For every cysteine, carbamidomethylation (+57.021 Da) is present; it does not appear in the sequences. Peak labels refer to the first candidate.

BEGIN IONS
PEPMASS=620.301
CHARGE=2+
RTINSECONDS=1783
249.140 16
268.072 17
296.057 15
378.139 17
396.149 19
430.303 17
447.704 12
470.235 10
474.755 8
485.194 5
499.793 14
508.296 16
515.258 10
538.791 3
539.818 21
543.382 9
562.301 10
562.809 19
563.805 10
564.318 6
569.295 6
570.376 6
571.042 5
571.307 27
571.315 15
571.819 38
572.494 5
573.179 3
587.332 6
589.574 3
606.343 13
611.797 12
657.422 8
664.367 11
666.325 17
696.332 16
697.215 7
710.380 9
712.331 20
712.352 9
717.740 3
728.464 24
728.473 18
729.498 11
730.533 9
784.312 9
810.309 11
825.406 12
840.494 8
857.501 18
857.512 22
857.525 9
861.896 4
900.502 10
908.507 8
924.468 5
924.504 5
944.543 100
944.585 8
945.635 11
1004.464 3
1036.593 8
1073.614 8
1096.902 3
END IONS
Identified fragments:
- a_3, 268.072
- y_4, 430.303
- b_6-H3PO4, 485.194
- y_10²⁺, 508.296
- y_5, 543.382
- precursor-H3PO4²⁺, 571.315
- precursor-NH3²⁺, 611.797
- y_6, 657.422
- b_7, 697.215
- b_8-H3PO4, 712.331
- y_7, 728.464
- b_8, 810.309
- b_9-H3PO4, 825.406
- y_8-NH3, 840.494
- y_8, 857.512
- b_10-H3PO4, 924.468
- y_9, 944.543
- b_10-H2O, 1004.464
Peptide call: S[Phospho]GASEANLIVAK
Conf.: 98%
Alternatives: none close
Modified residues: phosphorylation on S1
Elemental formula: C49H87N14O21P
Calculated monoisotopic mass: 1238.5908 Da
Cleavages seen: 7 of 11
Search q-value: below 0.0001
Source protein: Proliferation marker protein Ki-67 (MKI67, P46013)
Order not shown by the fragments: S1-G2, I9-K12

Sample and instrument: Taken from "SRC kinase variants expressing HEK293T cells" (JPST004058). Derived from Homo sapiens. The sample: strain: HEK293T; material: cell lysate; extract: TiO2 phosphopeptide enrichment. Protein cleavage by trypsin.